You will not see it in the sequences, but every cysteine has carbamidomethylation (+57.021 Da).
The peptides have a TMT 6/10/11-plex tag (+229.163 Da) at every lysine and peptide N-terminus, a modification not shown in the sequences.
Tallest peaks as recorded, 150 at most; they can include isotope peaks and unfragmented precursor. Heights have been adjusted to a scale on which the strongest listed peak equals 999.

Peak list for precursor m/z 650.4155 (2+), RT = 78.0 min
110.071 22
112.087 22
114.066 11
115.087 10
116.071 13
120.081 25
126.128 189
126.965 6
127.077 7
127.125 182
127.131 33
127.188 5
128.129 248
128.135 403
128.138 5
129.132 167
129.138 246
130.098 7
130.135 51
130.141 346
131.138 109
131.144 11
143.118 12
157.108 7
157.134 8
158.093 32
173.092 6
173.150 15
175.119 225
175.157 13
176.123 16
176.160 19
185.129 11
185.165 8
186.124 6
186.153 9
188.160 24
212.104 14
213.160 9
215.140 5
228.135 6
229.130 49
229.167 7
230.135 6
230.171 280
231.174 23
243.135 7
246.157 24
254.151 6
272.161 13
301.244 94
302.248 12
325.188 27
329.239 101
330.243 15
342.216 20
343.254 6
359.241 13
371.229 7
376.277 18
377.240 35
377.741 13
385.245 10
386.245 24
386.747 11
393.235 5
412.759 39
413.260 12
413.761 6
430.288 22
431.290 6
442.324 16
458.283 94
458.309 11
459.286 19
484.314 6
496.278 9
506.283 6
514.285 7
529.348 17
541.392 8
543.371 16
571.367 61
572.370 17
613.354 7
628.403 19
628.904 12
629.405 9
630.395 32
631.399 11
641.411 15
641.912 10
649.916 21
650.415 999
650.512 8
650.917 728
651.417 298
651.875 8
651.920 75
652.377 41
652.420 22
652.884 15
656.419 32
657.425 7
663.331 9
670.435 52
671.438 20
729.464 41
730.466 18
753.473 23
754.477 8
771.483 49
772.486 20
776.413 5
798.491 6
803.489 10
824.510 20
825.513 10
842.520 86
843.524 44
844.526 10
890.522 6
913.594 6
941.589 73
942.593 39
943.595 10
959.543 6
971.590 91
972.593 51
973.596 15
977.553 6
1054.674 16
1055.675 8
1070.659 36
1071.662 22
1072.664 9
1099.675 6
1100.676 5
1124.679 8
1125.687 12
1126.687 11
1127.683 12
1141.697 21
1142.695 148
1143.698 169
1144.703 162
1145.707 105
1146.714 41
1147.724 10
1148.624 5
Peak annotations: y1 +R at 175.119, y2 +A at 246.157, y3 +I at 359.241, y4 +V at 458.309, y5 +A at 529.348, y6 +T at 630.395, y7 +V at 729.464, y9 +EI at 971.590, b1 +V at 329.239, b2 +E at 458.283, b3 +I at 571.367, b4 +V at 670.435, b5 +T at 771.483, b6 +A at 842.520, b7 +V at 941.589, b8 +I at 1054.674, y1-H2O at 157.108, y1-NH3 at 158.093, y2-NH3 at 229.130, y3-NH3 at 342.216, b5-H2O at 753.473, b6-H2O at 824.510, a1 at 301.244, a2 at 430.288, a3 at 543.371, a7 at 913.594, parent-H2O 2+ at 641.411, parent 2+ at 650.415, IA-CO internal at 157.134, TA internal at 173.092, IA internal at 185.129, IV-CO internal at 185.165, IV internal at 213.160, EI-CO internal at 215.140, EI internal at 243.135, VTA-H2O internal at 254.151, VTA internal at 272.161, VTAV internal at 371.229, IVTA internal at 385.245, imm(R-NH3) at 112.087, intact tag at 230.171, reporter ion at 126.128, reporter ion at 127.125, reporter ion at 127.131, reporter ion at 128.129, reporter ion at 128.135, reporter ion at 128.138, reporter ion at 129.132, reporter ion at 129.138, reporter ion at 130.135, reporter ion at 130.141, reporter ion at 131.138, reporter ion at 131.144, y1 M+1 at 176.123, y2-NH3 M+1 at 230.135, intact tag M+1 at 231.174, a1 M+1 at 302.248, b1 M+1 at 330.243, a2 M+1 at 431.290, b2 M+1 at 459.286, b3 M+1 at 572.370, y6 M+1 at 631.399, parent-H2O 2+ M+1 at 641.912, parent 2+ M+1 at 650.917, parent 2+ M+2 at 651.417, parent 2+ M+3 at 651.920, b4 M+1 at 671.438, y7 M+1 at 730.466, b5-H2O M+1 at 754.477, b5 M+1 at 772.486, b6-H2O M+1 at 825.513, b6 M+1 at 843.524, b6 M+2 at 844.526, b7 M+1 at 942.593, b7 M+2 at 943.595, y9 M+1 at 972.593, y9 M+2 at 973.596, b8 M+1 at 1055.675
Candidate sequences:
1. VEIVTAVIAR - 0.99
PTMs: only the fixed ones
Monoisotopic mass: 1298.8125 Da
Precursor mass error: +3.1 ppm
Matched intensity: 80%
Bond coverage: 9 of 9
Source protein: Pyruvate kinase (Synpcc7942_0098, Q31S39)
Residues: 471-480
Precursor neutral mass: 1298.816 Da

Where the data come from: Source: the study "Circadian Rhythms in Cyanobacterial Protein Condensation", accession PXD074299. The origin of the sample is Synechococcus elongatus PCC 7942 = FACHB-805. The sample: strain: PCC 7942; time: dusk; extract: insoluble pellet fraction. Proteolytic enzyme: trypsin. Acquisition: HCD on Orbitrap Fusion Lumos.